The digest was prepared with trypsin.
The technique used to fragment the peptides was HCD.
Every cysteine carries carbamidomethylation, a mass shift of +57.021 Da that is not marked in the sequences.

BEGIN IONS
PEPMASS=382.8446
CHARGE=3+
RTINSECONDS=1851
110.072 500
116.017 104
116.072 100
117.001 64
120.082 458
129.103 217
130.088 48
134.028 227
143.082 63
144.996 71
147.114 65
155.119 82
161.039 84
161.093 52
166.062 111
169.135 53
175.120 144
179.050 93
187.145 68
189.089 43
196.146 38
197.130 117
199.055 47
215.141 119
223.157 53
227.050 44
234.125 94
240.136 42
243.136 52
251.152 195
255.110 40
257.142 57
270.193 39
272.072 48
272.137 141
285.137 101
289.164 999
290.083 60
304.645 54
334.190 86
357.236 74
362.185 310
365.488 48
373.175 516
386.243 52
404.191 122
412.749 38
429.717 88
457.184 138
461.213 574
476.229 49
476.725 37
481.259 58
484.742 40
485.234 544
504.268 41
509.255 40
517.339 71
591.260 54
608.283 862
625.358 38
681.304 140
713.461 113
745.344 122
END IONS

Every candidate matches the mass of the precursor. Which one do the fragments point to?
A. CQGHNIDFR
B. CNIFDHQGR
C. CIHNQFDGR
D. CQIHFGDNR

Pick D, CQIHFGDNR. How many b and y ions match? 2 for A, 1 for B, 1 for C and 9 for D.

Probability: 0.99
What each peak is:
175.120 y_1
289.164 y_2
404.191 y_3
461.213 y_4
608.283 y_5
304.645 y_5 2+
745.344 y_6
373.175 y_6 2+
429.717 y_7 2+
272.137 y_2-NH3
591.260 y_5-NH3
484.742 y_8-H2O 2+
485.234 y_8-NH3 2+
272.072 b_2-NH3
223.157 int(IH-CO)
251.152 int(IH)
257.142 int(HF-CO)
285.137 int(HF)
457.184 int(HFGD)
110.072 immonium H
120.082 immonium F